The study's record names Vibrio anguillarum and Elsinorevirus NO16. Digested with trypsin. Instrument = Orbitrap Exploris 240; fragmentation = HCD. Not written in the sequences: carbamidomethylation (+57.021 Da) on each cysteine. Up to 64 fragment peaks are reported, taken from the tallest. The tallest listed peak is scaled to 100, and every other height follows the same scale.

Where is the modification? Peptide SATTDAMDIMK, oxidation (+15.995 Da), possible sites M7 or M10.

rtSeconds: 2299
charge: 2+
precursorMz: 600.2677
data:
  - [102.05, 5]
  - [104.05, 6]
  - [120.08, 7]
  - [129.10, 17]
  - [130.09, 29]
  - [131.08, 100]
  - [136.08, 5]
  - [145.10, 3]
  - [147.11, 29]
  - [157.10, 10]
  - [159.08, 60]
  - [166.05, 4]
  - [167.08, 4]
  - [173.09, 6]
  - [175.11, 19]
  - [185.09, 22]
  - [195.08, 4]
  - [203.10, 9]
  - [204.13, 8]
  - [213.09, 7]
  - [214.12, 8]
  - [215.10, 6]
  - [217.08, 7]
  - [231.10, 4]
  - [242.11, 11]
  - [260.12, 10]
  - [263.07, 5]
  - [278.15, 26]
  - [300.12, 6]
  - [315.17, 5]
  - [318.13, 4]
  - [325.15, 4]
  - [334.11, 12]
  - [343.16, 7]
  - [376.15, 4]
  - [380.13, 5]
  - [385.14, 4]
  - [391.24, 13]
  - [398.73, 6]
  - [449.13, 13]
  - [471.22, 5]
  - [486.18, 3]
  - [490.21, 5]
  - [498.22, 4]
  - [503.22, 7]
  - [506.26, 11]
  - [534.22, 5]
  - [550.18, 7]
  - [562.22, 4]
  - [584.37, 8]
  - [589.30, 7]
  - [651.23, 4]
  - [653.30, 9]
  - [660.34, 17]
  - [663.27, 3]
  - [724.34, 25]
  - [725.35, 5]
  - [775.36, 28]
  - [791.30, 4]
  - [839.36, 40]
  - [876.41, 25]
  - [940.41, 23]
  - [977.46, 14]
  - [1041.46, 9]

It is M7, and not M10, that fits y2 at 278.15, y3 at 391.24 and y4 at 506.26. Site = M7; peptide = SATTDAM(ox)DIMK.

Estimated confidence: very high, 99%
Assignments: 104.05: immonium M, 129.10: y1-H2O, 130.09: y1-NH3, 131.08: a2, 145.10: internal AT-CO, 147.11: y1, 159.08: b2, 173.09: internal AT, 175.11: internal TT-CO, 185.09: internal TT-H2O, 203.10: internal TT, 217.08: internal TD, 242.11: b3-H2O, 260.12: b3, 263.07: internal M(ox)D, 278.15: y2, 300.12: internal TTD-H2O, 318.13: internal TTD, 334.11: internal DAM(ox), 343.16: b4-H2O, 376.15: internal M(ox)DI, 391.24: y3, 449.13: internal DAM(ox)D, 506.26: y4, 589.30: y5-CH4SO, 653.30: y5, 660.34: y6-CH4SO, 724.34: y6, 775.36: y7-CH4SO, 839.36: y7, 876.41: y8-CH4SO, 940.41: y8, 977.46: y9-CH4SO, 1041.46: y9